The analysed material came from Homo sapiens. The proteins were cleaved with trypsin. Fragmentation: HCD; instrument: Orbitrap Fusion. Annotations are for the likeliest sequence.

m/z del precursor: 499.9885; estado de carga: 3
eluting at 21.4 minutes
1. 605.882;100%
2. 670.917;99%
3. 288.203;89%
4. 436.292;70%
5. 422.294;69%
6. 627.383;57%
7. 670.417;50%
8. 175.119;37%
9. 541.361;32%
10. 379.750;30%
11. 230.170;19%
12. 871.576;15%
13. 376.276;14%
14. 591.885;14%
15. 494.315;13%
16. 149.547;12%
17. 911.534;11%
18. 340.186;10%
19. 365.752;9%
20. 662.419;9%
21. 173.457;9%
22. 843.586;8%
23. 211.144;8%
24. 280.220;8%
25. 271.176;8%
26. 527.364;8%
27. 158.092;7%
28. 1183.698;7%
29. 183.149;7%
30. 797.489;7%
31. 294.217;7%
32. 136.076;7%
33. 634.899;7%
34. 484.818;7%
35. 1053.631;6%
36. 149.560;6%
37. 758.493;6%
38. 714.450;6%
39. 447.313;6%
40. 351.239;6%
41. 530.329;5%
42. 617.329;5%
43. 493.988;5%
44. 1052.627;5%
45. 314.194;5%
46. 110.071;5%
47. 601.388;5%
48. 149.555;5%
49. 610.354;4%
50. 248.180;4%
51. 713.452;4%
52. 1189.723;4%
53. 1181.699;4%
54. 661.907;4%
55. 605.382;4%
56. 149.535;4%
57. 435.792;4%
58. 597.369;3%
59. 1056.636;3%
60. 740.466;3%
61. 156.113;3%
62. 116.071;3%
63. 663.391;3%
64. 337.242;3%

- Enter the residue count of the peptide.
  It contains 9 residues.

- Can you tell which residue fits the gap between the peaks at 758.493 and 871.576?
  A gap of 113.083 fits leucine or isoleucine (L/I), residue mass 113.084.

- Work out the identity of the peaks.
  175.119 → y1+
288.203 → y2+
530.329 → y4+
627.383 → y5+
314.194 → y5++
740.466 → y6+
797.489 → y7+
911.534 → y8+
294.217 → b1++
351.239 → b2++
758.493 → b3+
379.750 → b3++
871.576 → b4+
436.292 → b4++
484.818 → b5++
541.361 → b6++
605.882 → b7++
662.419 → b8++
158.092 → y1-NH3+
271.176 → y2-NH3+
610.354 → y5-NH3+
597.369 → b7-NH3++
843.586 → a4+
493.988 → p-H2O+++
494.315 → p-NH3+++
183.149 → int(IP-CO)
211.144 → int(IP)
340.186 → int(PLE)
230.170 → intact tag

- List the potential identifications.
  [+229.1629]-K[+229.1629]NGIPLELR
Certainty: very strong, 99%

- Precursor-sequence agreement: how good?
  The expected m/z is 499.9888, making the error -0.5 ppm.

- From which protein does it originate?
  Glutathione S-transferase theta-2B (GSTT2B, P0CG30), residues 23 to 31; number of other genes with the same peptide: 1.